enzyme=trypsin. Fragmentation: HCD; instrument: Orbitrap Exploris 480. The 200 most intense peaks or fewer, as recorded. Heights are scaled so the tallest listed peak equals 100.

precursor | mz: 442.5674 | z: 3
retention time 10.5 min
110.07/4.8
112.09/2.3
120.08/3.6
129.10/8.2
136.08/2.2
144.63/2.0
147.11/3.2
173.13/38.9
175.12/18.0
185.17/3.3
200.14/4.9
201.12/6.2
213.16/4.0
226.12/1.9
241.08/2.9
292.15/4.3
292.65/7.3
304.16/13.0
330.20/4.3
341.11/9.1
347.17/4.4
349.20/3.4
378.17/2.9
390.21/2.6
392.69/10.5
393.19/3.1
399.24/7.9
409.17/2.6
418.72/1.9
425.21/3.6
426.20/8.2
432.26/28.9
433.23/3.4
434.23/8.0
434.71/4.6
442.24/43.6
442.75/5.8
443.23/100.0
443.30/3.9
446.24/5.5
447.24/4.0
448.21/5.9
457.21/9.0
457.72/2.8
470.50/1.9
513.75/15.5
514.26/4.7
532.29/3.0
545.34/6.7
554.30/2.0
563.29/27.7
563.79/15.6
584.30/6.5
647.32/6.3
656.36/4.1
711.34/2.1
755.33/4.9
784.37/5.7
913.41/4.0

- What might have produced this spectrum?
    SIVLEHDKNDR	high

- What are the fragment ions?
  H immonium 110.07, R-NH3 immonium 112.09, a2 173.13, y1 175.12, int(IV-CO) 185.17, b2 201.12, int(IV) 213.16, y6(2+) 392.69, y6(2+) 13C 393.19, y7-H2O(2+) 448.21, y7(2+) 457.21, y7(2+) 13C 457.72, y8(2+) 513.75, y8(2+) 13C 514.26, y4 532.29, y9(2+) 563.29, y9(2+) 13C 563.79, y5 647.32, y6 784.37, y7 913.41

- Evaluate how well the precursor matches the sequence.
  Compared with the calculated m/z (442.5651), the error amounts to +5.2 ppm.

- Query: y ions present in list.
  y1, y4, y5, y6, y7, y8 and y9.